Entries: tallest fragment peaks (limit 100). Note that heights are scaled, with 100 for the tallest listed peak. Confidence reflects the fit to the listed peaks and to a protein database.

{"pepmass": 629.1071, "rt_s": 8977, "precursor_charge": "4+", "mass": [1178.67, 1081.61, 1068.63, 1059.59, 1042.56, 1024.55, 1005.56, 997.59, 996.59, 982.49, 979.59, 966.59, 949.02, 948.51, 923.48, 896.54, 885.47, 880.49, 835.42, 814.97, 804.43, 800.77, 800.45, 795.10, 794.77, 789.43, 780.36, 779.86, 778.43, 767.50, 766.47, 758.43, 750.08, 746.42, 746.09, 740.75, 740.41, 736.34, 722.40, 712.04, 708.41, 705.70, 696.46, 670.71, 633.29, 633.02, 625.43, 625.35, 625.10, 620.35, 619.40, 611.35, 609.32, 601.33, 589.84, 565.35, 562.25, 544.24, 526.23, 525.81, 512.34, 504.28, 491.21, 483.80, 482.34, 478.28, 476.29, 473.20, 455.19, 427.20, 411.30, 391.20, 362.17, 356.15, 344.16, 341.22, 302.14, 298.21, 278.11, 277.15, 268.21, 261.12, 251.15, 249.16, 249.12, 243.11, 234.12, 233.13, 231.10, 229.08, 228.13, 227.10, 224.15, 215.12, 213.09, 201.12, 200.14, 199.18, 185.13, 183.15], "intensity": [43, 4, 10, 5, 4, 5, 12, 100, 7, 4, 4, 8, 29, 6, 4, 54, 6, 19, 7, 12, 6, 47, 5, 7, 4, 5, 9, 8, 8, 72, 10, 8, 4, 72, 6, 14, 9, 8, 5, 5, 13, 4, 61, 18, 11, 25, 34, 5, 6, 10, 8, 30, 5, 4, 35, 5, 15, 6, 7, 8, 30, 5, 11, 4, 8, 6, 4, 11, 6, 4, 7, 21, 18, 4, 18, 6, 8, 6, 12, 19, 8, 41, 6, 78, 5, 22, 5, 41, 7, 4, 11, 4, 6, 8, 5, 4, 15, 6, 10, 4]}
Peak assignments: 268.21 y(2), 482.34 y(4), 619.40 y(5), 766.47 y(6), 966.59 y(8), 483.80 y(8)++, 1081.61 y(9), 1178.67 y(10), 589.84 y(10)++, 758.43 y(13)++, 814.97 y(14)++, 880.49 y(15)++, 949.02 y(16)++, 633.02 y(16)+++, 1005.56 y(17)++, 670.71 y(17)+++, 708.41 y(18)+++, 746.42 y(19)+++, 800.77 y(20)+++, 277.15 b(2), 391.20 b(3), 504.28 b(4), 885.47 b(7), 249.16 a(2), 476.29 a(4), 341.22 NLL internal, 478.28 NLLH internal
Sequence: LYNLLHMLNSK[+8.0142]PDSLFHTLLK[+8.0142]
ID confidence: 99%
Mods: a heavy SILAC label on K11 and a heavy SILAC label on K21
Elemental formula: C104[13C]12H185N25[15N]4O30S
Protein: SD01637p (Paip1, Q7K581)
Protein positions: 332-352
Protein's organism: Drosophila melanogaster
Residues the ladder does not order: N9-K11, S14-L15, T18-L19, L20-K21

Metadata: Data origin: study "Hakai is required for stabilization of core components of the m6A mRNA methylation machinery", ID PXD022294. Material from Drosophila melanogaster was analysed. The sample: strain: S2R+; material: cells; silac mix: Hakai knockdown (heavy) vs lacZ control knockdown (light), forward. Digestion: trypsin. For these measurements the instrument was Q Exactive Plus and fragmentation was done by HCD.